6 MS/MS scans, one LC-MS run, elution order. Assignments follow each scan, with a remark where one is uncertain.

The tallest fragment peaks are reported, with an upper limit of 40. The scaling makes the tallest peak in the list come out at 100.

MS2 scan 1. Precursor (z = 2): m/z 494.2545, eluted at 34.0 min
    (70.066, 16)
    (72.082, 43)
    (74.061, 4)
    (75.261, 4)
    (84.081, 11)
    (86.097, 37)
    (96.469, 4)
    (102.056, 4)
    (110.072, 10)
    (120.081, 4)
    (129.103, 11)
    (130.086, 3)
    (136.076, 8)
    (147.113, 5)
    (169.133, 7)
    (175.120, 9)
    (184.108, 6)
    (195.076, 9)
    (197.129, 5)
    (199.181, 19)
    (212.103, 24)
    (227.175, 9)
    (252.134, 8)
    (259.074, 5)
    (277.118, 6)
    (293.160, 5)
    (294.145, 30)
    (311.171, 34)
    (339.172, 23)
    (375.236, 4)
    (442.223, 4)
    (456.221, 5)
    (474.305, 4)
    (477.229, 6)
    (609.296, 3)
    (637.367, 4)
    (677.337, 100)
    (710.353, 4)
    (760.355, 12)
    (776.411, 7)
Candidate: NPVPYNAGR
Match probability: 0.40
Also possible: nothing close
Explained peaks:
    (70.066, 16) = imm. P
    (72.082, 43) = imm. V
    (74.061, 4) = ?
    (75.261, 4) = ?
    (84.081, 11) = ?
    (86.097, 37) = ?
    (96.469, 4) = ?
    (102.056, 4) = ?
    (110.072, 10) = ?
    (120.081, 4) = ?
    (129.103, 11) = ?
    (130.086, 3) = ?
    (136.076, 8) = imm. Y
    (147.113, 5) = ?
    (169.133, 7) = PV-CO internal
    (175.120, 9) = y1
    (184.108, 6) = a2
    (195.076, 9) = b2-NH3
    (197.129, 5) = PV internal
    (199.181, 19) = ?
    (212.103, 24) = b2
    (227.175, 9) = ?
    (252.134, 8) = ?
    (259.074, 5) = ?
    (277.118, 6) = ?
    (293.160, 5) = b3-H2O
    (294.145, 30) = b3-NH3
    (311.171, 34) = b3
    (339.172, 23) = y6^2
    (375.236, 4) = ?
    (442.223, 4) = ?
    (456.221, 5) = ?
    (474.305, 4) = ?
    (477.229, 6) = ?
    (609.296, 3) = ?
    (637.367, 4) = ?
    (677.337, 100) = y6
    (710.353, 4) = ?
    (760.355, 12) = ?
    (776.411, 7) = y7

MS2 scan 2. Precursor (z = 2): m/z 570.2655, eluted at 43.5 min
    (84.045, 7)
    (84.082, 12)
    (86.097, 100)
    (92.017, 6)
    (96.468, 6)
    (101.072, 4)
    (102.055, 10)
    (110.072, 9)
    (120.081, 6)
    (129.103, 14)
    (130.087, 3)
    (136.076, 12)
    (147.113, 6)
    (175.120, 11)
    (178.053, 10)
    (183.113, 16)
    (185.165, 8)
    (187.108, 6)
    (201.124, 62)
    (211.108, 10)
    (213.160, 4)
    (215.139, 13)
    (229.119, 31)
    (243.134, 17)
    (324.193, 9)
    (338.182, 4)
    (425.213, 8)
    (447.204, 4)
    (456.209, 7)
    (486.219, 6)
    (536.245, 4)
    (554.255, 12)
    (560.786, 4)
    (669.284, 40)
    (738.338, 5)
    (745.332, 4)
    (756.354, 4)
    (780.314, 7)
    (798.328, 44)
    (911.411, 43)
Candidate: EVLEDESYR
Match probability: 0.99
Also possible: nothing close
Monoisotopic mass: 1138.5142 Da
Matched intensity: 80%
Protein match: glucuronosyltransferase (WBGene00091933, A0A2A6CZ85)
Taxon: Pristionchus pacificus
Stretches of unproven order: E1-V2
Explained peaks:
    (84.045, 7) = imm. E-H2O
    (84.082, 12) = ?
    (86.097, 100) = imm. L/I
    (92.017, 6) = ?
    (96.468, 6) = ?
    (101.072, 4) = ?
    (102.055, 10) = a1
    (110.072, 9) = ?
    (120.081, 6) = ?
    (129.103, 14) = ?
    (130.087, 3) = ?
    (136.076, 12) = imm. Y
    (147.113, 6) = ?
    (175.120, 11) = y1
    (178.053, 10) = ?
    (183.113, 16) = ?
    (185.165, 8) = VL-CO internal
    (187.108, 6) = ?
    (201.124, 62) = a2
    (211.108, 10) = b2-H2O
    (213.160, 4) = VL internal
    (215.139, 13) = LE-CO internal
    (229.119, 31) = b2
    (243.134, 17) = LE internal
    (324.193, 9) = b3-H2O
    (338.182, 4) = y2
    (425.213, 8) = y3
    (447.204, 4) = y7-H2O^2
    (456.209, 7) = y7^2
    (486.219, 6) = ?
    (536.245, 4) = y4-H2O
    (554.255, 12) = y4
    (560.786, 4) = ?
    (669.284, 40) = y5
    (738.338, 5) = ?
    (745.332, 4) = ?
    (756.354, 4) = ?
    (780.314, 7) = y6-H2O
    (798.328, 44) = y6
    (911.411, 43) = y7

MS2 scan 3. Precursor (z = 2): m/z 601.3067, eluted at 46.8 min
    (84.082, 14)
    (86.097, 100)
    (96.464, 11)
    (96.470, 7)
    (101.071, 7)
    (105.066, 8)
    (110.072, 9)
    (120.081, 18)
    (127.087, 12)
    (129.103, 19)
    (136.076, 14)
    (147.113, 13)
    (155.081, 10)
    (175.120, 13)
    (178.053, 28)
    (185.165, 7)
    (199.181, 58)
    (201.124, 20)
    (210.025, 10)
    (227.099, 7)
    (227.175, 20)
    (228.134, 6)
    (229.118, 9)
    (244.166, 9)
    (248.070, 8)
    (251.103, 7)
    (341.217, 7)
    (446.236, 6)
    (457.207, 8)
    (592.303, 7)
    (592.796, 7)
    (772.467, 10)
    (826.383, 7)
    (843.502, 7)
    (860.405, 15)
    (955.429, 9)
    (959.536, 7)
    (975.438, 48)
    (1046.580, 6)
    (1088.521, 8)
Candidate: ILDDGELNQGK
Match probability: 0.90
Also possible: nothing close
Monoisotopic mass: 1200.5986 Da
Matched intensity: 60%
Protein match: poly(A)-specific ribonuclease (WBGene00096819, A0A2A6CB47)
Taxon: Pristionchus pacificus
Stretches of unproven order: D4-L7, N8-G10
Explained peaks:
    (84.082, 14) = imm. K-NH3
    (86.097, 100) = imm. L/I
    (96.464, 11) = ?
    (96.470, 7) = ?
    (101.071, 7) = imm. Q
    (105.066, 8) = ?
    (110.072, 9) = ?
    (120.081, 18) = ?
    (127.087, 12) = ?
    (129.103, 19) = y1-H2O
    (136.076, 14) = ?
    (147.113, 13) = y1
    (155.081, 10) = ?
    (175.120, 13) = ?
    (178.053, 28) = ?
    (185.165, 7) = ?
    (199.181, 58) = a2
    (201.124, 20) = LD-CO internal
    (210.025, 10) = ?
    (227.099, 7) = ?
    (227.175, 20) = b2
    (228.134, 6) = LN internal
    (229.118, 9) = LD internal
    (244.166, 9) = ?
    (248.070, 8) = ?
    (251.103, 7) = ?
    (341.217, 7) = ?
    (446.236, 6) = y4
    (457.207, 8) = ?
    (592.303, 7) = parent-H2O^2
    (592.796, 7) = parent-NH3^2
    (772.467, 10) = ?
    (826.383, 7) = ?
    (843.502, 7) = ?
    (860.405, 15) = y8
    (955.429, 9) = ?
    (959.536, 7) = ?
    (975.438, 48) = y9
    (1046.580, 6) = ?
    (1088.521, 8) = y10

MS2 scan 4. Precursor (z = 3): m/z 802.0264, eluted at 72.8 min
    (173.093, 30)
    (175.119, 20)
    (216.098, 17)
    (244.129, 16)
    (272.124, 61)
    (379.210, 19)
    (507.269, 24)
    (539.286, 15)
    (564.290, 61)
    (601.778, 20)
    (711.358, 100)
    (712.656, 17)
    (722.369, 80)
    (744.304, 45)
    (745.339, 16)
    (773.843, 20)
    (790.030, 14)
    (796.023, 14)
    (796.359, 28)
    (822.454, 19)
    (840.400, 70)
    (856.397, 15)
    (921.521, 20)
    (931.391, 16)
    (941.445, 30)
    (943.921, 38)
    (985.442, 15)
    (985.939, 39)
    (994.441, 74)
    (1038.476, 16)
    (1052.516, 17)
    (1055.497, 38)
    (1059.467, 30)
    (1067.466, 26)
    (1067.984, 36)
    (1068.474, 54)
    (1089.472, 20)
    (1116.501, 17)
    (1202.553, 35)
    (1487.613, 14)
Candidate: TANETDKVDDLM[Oxidation]NTEFGGAGFR
Match probability: 0.99
Also possible: nothing close
Monoisotopic mass: 2403.0649 Da
Matched intensity: 46%
Protein match: DUF7064 domain-containing protein (WBGene00280939, A0A2A6BWZ7)
Taxon: Pristionchus pacificus
Stretches of unproven order: T1-A2, N3-D10, G18-A19, G20-F21
Explained peaks:
    (173.093, 30) = b2
    (175.119, 20) = y1
    (216.098, 17) = NT internal
    (244.129, 16) = DK internal
    (272.124, 61) = ?
    (379.210, 19) = y3
    (507.269, 24) = y5
    (539.286, 15) = ?
    (564.290, 61) = y6
    (601.778, 20) = b11^2
    (711.358, 100) = y7
    (712.656, 17) = ?
    (722.369, 80) = ?
    (744.304, 45) = ?
    (745.339, 16) = ?
    (773.843, 20) = b14-H2O^2
    (790.030, 14) = ?
    (796.023, 14) = parent-H2O^3
    (796.359, 28) = parent-NH3^3
    (822.454, 19) = ?
    (840.400, 70) = y8
    (856.397, 15) = ?
    (921.521, 20) = ?
    (931.391, 16) = ?
    (941.445, 30) = y9
    (943.921, 38) = ?
    (985.442, 15) = ?
    (985.939, 39) = ?
    (994.441, 74) = ?
    (1038.476, 16) = ?
    (1052.516, 17) = ?
    (1055.497, 38) = y10
    (1059.467, 30) = ?
    (1067.466, 26) = ?
    (1067.984, 36) = ?
    (1068.474, 54) = ?
    (1089.472, 20) = b10
    (1116.501, 17) = y20^2
    (1202.553, 35) = b11
    (1487.613, 14) = ?

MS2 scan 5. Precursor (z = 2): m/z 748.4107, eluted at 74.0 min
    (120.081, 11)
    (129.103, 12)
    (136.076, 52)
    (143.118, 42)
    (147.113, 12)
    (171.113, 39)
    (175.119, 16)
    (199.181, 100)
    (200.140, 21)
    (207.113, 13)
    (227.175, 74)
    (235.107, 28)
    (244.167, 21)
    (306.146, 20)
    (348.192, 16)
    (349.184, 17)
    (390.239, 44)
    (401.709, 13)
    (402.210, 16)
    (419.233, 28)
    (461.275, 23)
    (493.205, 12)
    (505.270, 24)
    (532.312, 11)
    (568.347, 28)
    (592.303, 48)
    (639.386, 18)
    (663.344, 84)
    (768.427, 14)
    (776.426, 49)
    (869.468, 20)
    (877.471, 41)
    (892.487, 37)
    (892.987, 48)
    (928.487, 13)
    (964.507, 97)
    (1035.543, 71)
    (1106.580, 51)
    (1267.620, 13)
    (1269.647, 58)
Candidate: unidentified

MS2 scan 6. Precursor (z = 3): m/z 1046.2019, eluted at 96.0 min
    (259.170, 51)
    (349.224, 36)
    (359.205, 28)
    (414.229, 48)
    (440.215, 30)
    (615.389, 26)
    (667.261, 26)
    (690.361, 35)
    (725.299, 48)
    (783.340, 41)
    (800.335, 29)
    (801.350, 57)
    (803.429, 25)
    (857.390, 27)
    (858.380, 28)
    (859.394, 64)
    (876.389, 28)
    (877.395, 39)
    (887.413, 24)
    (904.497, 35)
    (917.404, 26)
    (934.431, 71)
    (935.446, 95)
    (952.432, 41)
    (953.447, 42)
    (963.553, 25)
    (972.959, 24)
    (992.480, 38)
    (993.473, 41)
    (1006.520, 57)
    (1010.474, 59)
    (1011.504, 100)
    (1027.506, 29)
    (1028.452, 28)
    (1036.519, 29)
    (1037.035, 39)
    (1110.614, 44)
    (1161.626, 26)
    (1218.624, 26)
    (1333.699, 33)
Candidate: no peptide assigned

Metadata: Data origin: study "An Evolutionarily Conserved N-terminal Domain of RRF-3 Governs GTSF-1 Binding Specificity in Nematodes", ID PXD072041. The study's record names Caenorhabditis briggsae and Pristionchus pacificus. Sample details: material: whole animals (gravid adults); genotype: wild type; treatment: IgG control (rabbit IgG); time: adult; extract: immunoprecipitation. Proteins were subjected to digestion with trypsin. Fragmentation was carried out by HCD, with Q Exactive Plus as the instrument.